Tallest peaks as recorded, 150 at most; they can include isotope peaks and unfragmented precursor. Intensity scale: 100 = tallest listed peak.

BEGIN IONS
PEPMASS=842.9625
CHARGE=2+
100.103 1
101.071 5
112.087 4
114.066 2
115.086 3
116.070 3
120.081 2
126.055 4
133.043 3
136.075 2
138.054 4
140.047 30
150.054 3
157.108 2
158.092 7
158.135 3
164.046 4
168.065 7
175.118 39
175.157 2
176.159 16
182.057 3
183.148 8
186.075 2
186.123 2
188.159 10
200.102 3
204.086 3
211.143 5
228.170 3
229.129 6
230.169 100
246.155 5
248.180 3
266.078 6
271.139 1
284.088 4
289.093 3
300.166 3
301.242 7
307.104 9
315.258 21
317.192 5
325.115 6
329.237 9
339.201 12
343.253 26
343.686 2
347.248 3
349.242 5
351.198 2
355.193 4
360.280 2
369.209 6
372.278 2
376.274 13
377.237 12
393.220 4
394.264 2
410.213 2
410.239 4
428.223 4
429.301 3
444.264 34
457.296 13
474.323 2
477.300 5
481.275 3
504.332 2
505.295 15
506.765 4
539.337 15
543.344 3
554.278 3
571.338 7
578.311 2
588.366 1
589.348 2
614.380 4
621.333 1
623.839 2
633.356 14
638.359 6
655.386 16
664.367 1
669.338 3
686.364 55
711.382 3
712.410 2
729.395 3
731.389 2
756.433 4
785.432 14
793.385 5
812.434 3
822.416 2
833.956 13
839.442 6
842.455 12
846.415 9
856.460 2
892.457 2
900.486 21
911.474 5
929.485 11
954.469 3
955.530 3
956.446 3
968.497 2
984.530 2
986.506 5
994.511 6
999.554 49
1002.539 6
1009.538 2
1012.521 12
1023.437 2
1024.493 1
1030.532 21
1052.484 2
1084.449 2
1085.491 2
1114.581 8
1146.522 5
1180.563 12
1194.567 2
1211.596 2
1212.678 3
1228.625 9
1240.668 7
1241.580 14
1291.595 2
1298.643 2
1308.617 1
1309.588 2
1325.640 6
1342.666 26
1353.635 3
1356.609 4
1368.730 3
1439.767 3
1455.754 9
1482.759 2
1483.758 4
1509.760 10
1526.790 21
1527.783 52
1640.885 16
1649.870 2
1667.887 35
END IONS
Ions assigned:
- Q immonium, 101.071
- R-NH3 immonium, 112.087
- y(1)-H2O, 157.108
- y(1)-NH3, 158.092
- y(1), 175.118
- y(2)-NH3, 229.129
- tag ion, 230.169
- y(2), 246.155
- int QAA, 271.139
- y(3)-NH3, 300.166
- a(1), 315.258
- y(3), 317.192
- int PIQ, 339.201
- b(1), 343.253
- int PIQA, 410.239
- y(4)-NH3, 428.223
- a(2), 429.301
- b(2), 457.296
- int PIQAA, 481.275
- a(3), 543.344
- b(3), 571.338
- y(6)-NH3, 638.359
- y(6), 655.386
- b(4)-NH3, 669.338
- b(4), 686.364
- y(7), 756.433
- b(5), 785.432
- precursor-H2O++, 833.956
- y(9), 900.486
- b(7)-H2O, 911.474
- b(7), 929.485
- y(10), 999.554
- a(8), 1002.539
- b(8)-H2O, 1012.521
- b(8), 1030.532
- y(11), 1114.581
- y(12)-NH3, 1211.596
- a(10), 1212.678
- y(12), 1228.625
- b(10), 1240.668
- y(13)-NH3, 1325.640
- y(13), 1342.666
- b(11), 1368.730
- b(12), 1439.767
Leading candidate: (+229.16)-LNNDVGSTPIQAAR
Confidence: confident
Mods: a TMT 6/10/11-plex tag on the N-terminus; Molecular formula: C68[13C]4H122N21[15N]O24; Mass error: -0.1 ppm; Intensity explained: 48%; Cleavages seen: 11 of 13; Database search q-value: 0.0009; Organism: Nematostella vectensis; Observed mass: 1683.910 Da

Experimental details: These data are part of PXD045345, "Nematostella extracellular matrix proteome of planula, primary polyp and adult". The sample under study is from Nematostella vectensis. Digest: trypsin. Acquired on Q Exactive.